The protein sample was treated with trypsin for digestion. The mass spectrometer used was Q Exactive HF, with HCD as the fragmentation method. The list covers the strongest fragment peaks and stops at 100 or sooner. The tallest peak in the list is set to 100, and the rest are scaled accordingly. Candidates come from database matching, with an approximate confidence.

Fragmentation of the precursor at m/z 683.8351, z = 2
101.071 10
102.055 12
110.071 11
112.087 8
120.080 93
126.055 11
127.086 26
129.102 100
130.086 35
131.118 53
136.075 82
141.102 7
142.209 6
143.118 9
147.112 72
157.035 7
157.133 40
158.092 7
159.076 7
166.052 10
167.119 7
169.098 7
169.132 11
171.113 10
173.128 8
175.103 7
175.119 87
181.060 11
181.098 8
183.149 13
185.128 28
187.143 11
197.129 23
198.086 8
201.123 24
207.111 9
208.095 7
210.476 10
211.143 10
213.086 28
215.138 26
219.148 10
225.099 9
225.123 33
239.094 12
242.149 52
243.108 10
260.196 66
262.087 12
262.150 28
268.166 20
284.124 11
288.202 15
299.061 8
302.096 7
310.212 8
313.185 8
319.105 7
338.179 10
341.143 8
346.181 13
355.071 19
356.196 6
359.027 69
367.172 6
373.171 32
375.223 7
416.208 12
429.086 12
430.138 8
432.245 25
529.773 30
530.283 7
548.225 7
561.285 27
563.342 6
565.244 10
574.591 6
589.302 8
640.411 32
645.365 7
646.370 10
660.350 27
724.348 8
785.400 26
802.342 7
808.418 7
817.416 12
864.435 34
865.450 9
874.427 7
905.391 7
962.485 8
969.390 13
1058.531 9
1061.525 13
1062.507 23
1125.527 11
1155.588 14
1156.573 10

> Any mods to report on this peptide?
Yep: oxidation on M4.

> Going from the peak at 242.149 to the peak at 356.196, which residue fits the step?
With a residue mass of 114.043, asparagine (N) matches the gap of 114.047.

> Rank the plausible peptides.
IQNM(+15.99)GFVEGDIK
Confidence: very high

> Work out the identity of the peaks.
101.071 is immonium Q; 102.055 is immonium E; 120.080 is immonium F; 129.102 is y1-18; 130.086 is y1-17; 147.112 is y1; 225.123 is b2-17; 242.149 is b2; 260.196 is y2; 302.096 is internal-EGD; 319.105 is internal-NM(+15.99)G; 338.179 is b3-18; 356.196 is b3; 375.223 is y3; 432.245 is y4; 561.285 is y5; 660.350 is y6; 864.435 is y8; 1061.525 is y10-64; 1125.527 is y10

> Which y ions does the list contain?
y1, y2, y3, y4, y5, y6, y8 and y10.

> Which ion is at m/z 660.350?
m/z 660.350 is labelled y6, which refers to the last 6 residues (VEGDIK), charge 1+.